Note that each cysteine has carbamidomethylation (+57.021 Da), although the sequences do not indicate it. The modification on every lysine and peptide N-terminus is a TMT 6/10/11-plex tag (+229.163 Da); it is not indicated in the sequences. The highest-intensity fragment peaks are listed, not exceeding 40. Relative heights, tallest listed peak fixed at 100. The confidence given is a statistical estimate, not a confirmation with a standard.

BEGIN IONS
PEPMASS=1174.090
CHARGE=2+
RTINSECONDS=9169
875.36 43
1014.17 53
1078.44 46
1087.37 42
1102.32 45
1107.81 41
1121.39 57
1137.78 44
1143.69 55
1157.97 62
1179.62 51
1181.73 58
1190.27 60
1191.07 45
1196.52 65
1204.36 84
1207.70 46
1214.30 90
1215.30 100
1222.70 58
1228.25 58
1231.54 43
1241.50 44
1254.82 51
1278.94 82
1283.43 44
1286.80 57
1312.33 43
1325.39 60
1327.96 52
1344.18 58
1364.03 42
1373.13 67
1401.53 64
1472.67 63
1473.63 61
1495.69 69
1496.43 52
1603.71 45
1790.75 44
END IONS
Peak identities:
1401.53	y13
1472.67	y14 +A
1603.71	y15 +M
875.36	b5
1473.63	y14 iso1
Sequence: SLQWMAGGTFTGEALQ[Deamidated]YTR [45%]; alternatively SLQWMAGGTFTGEALQYTR via the M+1 peak [10%]; alternatively other [45%]
Observed mass: 2346.165 Da

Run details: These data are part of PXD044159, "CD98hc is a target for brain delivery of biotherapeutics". The biological source of the sample is Homo sapiens. Protease for the digest: trypsin. Run on Orbitrap Fusion, fragmented with CID. Expect fragment mass errors of up to 0.5 m/z.